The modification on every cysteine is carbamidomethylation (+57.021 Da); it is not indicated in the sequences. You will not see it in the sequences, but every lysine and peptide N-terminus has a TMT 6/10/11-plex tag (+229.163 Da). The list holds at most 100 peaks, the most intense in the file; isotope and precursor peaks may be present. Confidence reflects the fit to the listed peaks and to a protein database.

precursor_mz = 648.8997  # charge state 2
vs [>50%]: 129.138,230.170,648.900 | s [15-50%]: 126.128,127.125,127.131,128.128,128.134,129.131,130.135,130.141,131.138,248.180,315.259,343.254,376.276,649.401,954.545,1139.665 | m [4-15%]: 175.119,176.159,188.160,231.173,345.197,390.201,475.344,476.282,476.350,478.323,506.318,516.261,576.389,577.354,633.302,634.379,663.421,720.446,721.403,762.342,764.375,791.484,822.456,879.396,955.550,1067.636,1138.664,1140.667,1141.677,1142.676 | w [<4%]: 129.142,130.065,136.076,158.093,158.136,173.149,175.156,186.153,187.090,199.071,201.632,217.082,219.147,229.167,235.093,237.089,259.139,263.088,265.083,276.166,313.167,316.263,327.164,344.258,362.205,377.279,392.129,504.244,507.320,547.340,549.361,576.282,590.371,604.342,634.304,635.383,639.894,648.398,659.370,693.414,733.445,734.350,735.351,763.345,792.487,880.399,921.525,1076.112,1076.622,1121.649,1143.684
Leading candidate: LYAGSTVK
Confidence: 99%
Not ruled out: nothing close
Modified residues: only the fixed ones | Chemical formula: C54[13C]8H103N11[15N]2O16 | Monoisotopic mass: 1295.7855 Da | Error: -0.5 ppm | Bond coverage: 7 of 7 | Protein: Thioredoxin reductase 1, cytoplasmic (TXNRD1, Q16881) | Species: Homo sapiens | Precursor neutral mass: 1295.785 Da | Order taken from the database: none
Identified fragments: reporter 126.13 | reporter 127.13 | reporter 127.13 | reporter 128.13 | reporter 128.13 | reporter 129.13 | reporter 129.14 | reporter 129.14 | reporter 130.14 | reporter 130.14 | reporter 131.14 | imm(Y) 136.08 | cleaved tag 230.17 | cleaved tag isotope 231.17 | a1 315.26 | a1 isotope 316.26 | b1 343.25 | b1 isotope 344.26 | y1 376.28 | y1 isotope 377.28 | y2 475.34 | y2 isotope 476.35 | a2 478.32 | b2 506.32 | b2 isotope 507.32 | a3 549.36 | y3 576.39 | b3 577.35 | b4 634.38 | b4 isotope 635.38 | prec-H2O++ 639.89 | prec++ 648.90 | prec++ isotope 649.40 | y4 663.42 | a5 693.41 | y5 720.45 | b5 721.40 | y6 791.48 | y6 isotope 792.49 | b6 822.46 | b7 921.53 | y7 954.55 | y7 isotope 955.55

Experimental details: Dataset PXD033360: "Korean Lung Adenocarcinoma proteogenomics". The sample material stems from Homo sapiens. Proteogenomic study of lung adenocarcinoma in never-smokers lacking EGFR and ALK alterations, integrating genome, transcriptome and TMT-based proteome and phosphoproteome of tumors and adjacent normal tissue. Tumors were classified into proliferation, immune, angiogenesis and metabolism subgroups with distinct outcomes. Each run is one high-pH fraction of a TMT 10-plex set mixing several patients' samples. Sample conditions: material: lung tissue; clinical group: never-smoker lung adenocarcinoma without EGFR or ALK alteration; extract: tryptic peptides, high-pH reversed-phase fraction, global proteome; fraction: 20. The proteins were cleaved with trypsin. Acquired on Q Exactive with HCD.